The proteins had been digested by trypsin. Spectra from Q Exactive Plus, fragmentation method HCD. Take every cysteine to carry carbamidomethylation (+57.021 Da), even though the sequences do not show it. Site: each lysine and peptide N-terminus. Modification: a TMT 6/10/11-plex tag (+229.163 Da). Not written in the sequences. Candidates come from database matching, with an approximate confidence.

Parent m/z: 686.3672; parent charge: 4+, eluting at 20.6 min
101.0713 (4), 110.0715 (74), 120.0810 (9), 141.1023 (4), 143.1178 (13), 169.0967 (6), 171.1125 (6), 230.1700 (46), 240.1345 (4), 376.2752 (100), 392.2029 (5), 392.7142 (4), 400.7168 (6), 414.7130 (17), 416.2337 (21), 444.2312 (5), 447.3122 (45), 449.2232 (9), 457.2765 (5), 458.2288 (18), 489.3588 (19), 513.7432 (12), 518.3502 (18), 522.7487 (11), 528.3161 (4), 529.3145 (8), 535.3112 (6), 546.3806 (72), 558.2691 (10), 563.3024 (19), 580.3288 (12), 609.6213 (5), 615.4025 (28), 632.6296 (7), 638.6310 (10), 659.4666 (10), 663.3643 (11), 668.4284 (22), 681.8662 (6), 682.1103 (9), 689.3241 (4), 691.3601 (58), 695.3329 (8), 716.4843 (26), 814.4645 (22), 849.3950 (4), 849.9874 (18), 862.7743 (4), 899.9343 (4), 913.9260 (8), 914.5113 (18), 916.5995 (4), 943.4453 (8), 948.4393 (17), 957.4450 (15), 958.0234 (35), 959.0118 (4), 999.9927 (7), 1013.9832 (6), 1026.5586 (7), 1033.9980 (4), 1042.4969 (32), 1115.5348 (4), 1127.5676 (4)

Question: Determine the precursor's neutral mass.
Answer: Taking the proton mass 1.00728 off the m/z and then multiplying by 4 gives 2741.440 Da.

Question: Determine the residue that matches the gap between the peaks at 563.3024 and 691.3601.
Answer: The gap comes to 128.0577. The residue that fits is glutamine (Q), residue mass 128.0586.

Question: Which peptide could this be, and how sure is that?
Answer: GEFQHSEAPAREEESLGLGLK
Reliability: 99%

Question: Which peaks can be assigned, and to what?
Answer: imm. Q at 101.0713; imm. H at 110.0715; imm. F at 120.0810; int AP-28 at 141.1023; int LG-28 at 143.1178; int AP at 169.0967; int LG at 171.1125; intact tag at 230.1700; int APA at 240.1345; y1 at 376.2752; b5^2 at 414.7130; b2 at 416.2337; b6-18^2 at 449.2232; b6^2 at 458.2288; y2 at 489.3588; b7-18^2 at 513.7432; b7^2 at 522.7487; a3 at 535.3112; y3 at 546.3806; b8^2 at 558.2691; b3 at 563.3024; b14^3 at 609.6213; b15^3 at 638.6310; y4 at 659.4666; a4 at 663.3643; parent-18^4 at 681.8662; parent-17^4 at 682.1103; b4 at 691.3601; b17^3 at 695.3329; y5 at 716.4843; y13^2 at 814.4645; y14^2 at 849.9874; b14^2 at 913.9260; y15^2 at 914.5113; y7 at 916.5995; b15-18^2 at 948.4393; b15^2 at 957.4450; y16^2 at 958.0234; b16^2 at 1013.9832; b17^2 at 1042.4969; b8 at 1115.5348

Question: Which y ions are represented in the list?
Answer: y1, y2, y3, y4, y5, y7, y13, y14, y15 and y16.

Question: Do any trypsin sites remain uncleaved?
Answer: The chain stayed uncut after R11, which makes 1.

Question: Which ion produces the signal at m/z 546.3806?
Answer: Peak at m/z 546.3806, assigned y3: the last 3 residues (GLK), charge 1+.

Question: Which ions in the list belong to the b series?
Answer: b2, b3, b4, b5, b6, b7, b8, b14, b15, b16 and b17.